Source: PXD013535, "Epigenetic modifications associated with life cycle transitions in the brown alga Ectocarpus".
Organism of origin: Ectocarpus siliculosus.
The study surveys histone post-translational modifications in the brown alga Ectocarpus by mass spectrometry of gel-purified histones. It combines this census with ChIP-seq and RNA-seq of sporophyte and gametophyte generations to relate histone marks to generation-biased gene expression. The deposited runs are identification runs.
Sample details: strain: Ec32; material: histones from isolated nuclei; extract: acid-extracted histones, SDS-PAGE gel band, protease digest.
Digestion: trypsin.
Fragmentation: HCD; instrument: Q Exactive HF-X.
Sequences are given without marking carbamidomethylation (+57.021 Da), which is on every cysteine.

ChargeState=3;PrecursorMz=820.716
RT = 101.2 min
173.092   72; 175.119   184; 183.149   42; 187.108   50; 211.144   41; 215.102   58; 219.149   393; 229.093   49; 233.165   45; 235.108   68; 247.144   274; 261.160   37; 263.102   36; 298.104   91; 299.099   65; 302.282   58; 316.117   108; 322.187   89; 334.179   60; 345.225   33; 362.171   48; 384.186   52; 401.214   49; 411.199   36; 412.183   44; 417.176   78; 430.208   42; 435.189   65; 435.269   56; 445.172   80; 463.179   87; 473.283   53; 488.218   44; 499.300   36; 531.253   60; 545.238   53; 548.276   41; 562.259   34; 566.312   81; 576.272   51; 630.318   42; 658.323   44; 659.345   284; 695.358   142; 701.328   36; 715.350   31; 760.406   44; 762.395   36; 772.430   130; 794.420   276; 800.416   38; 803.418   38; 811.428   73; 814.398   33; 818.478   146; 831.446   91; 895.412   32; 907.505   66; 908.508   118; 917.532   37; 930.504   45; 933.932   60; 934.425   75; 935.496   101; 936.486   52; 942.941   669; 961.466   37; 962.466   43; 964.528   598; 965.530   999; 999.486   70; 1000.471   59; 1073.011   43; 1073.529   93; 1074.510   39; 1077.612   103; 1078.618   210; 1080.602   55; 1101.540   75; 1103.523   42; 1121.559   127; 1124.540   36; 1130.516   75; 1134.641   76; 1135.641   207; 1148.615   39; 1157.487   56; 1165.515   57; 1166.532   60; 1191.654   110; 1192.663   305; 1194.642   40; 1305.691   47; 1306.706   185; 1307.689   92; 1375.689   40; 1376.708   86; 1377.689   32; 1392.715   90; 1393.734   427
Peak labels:
y1 +R 175.119
y3 +GL 345.225
y4 +Q 473.283
y6 +GE 659.345
y7 +L 772.430
y8 +Y 935.496
y10 +GE 1121.559
y16^2 942.941
y17^2 +I 999.486
y18^2 +F 1073.011
y19^2 +D 1130.516
b3 +EAD 316.117
b4 +F 463.179
b5 +I 576.272
y16-18^2 933.932
y16-17^2 934.425
b3-18 298.104
b4-18 445.172
a2 173.092
a4 435.189
internal YLG 334.179
Sequence: EADFIPSEEWLGEYLGEQGLR, carrying a sodium ion in place of a proton (+21.982 Da) at an undetermined site
How sure: fairly high, 90%
Organism: Ectocarpus siliculosus
Observed mass: 2459.126 Da